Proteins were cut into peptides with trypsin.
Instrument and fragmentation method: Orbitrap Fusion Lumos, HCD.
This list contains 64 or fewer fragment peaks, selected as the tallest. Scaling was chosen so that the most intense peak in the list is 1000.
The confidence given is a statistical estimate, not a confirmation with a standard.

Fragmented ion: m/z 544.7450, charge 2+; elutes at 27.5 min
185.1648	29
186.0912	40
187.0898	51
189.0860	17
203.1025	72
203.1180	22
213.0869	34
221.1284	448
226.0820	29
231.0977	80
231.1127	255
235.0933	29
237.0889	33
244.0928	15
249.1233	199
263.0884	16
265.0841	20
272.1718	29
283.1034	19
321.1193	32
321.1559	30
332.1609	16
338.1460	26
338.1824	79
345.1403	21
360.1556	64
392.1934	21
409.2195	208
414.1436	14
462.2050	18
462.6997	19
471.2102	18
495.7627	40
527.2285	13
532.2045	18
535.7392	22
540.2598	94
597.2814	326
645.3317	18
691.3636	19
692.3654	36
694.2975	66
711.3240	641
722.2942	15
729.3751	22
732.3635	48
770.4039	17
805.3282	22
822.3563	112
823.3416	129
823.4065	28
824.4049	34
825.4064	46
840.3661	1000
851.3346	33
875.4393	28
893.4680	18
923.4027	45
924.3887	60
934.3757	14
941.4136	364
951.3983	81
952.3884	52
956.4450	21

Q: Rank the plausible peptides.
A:
1) FTENGMAYR	99%

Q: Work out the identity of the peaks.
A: 203.1025 is int(TE-CO); 213.0869 is int(TE-H2O); 221.1284 is a2; 226.0820 is int(EN-H2O); 231.0977 is int(TE); 231.1127 is b2-H2O; 244.0928 is int(EN); 249.1233 is b2; 321.1559 is y2-NH3; 338.1824 is y2; 345.1403 is int(TEN); 360.1556 is b3-H2O; 392.1934 is y3-NH3; 409.2195 is y3; 462.2050 is y8-H2O²⁺; 462.6997 is y8-NH3²⁺; 471.2102 is y8²⁺; 532.2045 is b5-NH3; 535.7392 is precursor-H2O²⁺; 540.2598 is y4; 597.2814 is y5; 694.2975 is y6-NH3; 711.3240 is y6; 822.3563 is y7-H2O; 823.3416 is y7-NH3; 840.3661 is y7; 923.4027 is y8-H2O; 924.3887 is y8-NH3; 941.4136 is y8

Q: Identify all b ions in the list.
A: b2.

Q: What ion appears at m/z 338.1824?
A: The ion y2 gives the peak at m/z 338.1824; it corresponds to the last 2 residues (YR), charge 1+.